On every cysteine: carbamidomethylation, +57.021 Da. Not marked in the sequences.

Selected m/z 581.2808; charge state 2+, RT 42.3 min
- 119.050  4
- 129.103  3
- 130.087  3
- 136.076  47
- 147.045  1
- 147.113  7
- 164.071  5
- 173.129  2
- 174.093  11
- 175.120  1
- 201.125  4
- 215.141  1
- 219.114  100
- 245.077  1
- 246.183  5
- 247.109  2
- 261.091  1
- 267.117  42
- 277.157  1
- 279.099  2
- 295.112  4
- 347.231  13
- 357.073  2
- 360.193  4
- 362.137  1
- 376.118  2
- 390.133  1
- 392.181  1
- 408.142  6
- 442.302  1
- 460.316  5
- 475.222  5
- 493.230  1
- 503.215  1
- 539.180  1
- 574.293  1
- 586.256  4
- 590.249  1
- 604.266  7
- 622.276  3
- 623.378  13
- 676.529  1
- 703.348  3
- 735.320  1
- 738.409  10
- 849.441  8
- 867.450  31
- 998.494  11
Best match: YMEDYLTVK (prob. 99%)
Modified residues: none; Chemical formula: C53H80N10O17S; Share of listed intensity explained: 59%; Source protein: Protein arginine N-methyltransferase 1 (PRMT1, Q99873); Protein's organism: Homo sapiens; Neutral mass: 1160.547 Da
Peaks accounted for: 129.10 [y1-H2O], 130.09 [y1-NH3], 136.08 [Imm-Y], 147.11 [y1], 173.13 [int(TV-CO)], 201.13 [int(TV)], 215.14 [int(LT)], 245.08 [int(ED)], 246.18 [y2], 261.09 [int(ME)], 267.12 [a2], 277.16 [int(YL)], 279.10 [int(DY)], 295.11 [b2], 347.23 [y3], 376.12 [int(MED)], 390.13 [int(EDY-H2O)], 392.18 [int(DYL)], 408.14 [int(EDY)], 442.30 [y4-H2O], 460.32 [y4], 493.23 [int(DYLT)], 539.18 [b4], 623.38 [y5], 738.41 [y6], 849.44 [y7-H2O], 867.45 [y7], 998.49 [y8]

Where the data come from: The specimen is from Homo sapiens. Fragmentation technique: HCD.